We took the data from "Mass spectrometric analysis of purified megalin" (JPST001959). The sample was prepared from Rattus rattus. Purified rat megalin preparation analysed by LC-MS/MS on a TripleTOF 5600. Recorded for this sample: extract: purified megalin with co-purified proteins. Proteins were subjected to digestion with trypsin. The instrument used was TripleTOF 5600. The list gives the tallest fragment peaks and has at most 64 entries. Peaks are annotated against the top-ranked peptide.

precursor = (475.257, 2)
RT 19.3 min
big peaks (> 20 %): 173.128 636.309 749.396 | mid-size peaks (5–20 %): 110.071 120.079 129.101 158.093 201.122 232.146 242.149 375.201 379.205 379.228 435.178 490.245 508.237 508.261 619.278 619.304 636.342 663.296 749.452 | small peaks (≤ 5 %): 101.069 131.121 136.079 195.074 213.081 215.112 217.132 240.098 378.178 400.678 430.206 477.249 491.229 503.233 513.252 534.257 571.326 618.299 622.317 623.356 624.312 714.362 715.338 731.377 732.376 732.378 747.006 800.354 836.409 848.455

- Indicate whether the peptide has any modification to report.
  No, none.

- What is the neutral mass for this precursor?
  Mass (neutral) 948.499 Da, computed as (m/z − 1.00728) × 2.

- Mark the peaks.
  379.205 = y3, 508.261 = y4, 636.309 = y5, 749.396 = y6, 375.201 = y6^2, 848.455 = y7, 201.122 = b2, 158.093 = y1-NH3, 215.112 = y2-NH3, 490.245 = y4-H2O, 491.229 = y4-NH3, 618.299 = y5-H2O, 619.278 = y5-NH3, 731.377 = y6-H2O, 732.376 = y6-NH3, 173.128 = a2, 242.149 = internal LQ, 120.079 = imm(F)

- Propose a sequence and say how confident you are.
  TVLQEFGR (firm)